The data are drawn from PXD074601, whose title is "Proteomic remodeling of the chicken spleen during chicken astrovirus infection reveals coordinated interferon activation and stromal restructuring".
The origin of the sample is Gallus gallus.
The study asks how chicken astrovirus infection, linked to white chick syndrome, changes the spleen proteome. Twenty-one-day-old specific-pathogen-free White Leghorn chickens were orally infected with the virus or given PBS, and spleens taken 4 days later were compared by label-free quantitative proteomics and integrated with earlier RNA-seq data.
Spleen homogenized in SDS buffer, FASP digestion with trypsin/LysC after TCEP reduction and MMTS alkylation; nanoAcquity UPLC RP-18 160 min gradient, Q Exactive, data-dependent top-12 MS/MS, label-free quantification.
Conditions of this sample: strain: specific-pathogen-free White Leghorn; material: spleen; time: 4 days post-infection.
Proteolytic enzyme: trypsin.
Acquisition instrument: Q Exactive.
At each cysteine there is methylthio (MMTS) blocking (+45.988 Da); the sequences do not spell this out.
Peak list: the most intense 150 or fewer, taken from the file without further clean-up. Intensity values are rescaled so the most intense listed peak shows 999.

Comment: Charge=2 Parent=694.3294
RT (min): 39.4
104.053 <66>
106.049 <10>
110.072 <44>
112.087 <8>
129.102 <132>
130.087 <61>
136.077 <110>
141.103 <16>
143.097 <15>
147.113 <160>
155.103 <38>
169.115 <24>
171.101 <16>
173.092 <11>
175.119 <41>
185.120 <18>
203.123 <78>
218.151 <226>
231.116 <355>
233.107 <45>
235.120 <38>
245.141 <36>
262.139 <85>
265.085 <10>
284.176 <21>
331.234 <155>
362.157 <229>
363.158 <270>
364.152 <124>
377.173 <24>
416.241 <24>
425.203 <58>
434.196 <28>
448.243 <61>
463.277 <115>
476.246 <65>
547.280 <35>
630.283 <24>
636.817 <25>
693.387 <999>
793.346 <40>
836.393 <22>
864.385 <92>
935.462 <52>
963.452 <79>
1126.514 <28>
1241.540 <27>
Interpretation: DRGETAYAVYDK, probability 99%
Monoisotopic mass: 1386.6416 Da; Matched intensity: 24%; Backbone bonds with an ion: 7 of 11; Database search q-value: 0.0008; Observed mass: 1386.644 Da
Peak annotations: imm. R-NH3 at 112.087 | y1-H2O at 129.102 | y1-NH3 at 130.087 | imm. Y at 136.077 | y1 at 147.113 | y2 at 262.139 | y3 at 425.203 | b6 at 630.283 | y11++ at 636.817 | b7 at 793.346 | a8 at 836.393 | b8 at 864.385 | a9 at 935.462 | b9 at 963.452 | b10 at 1126.514 | b11 at 1241.540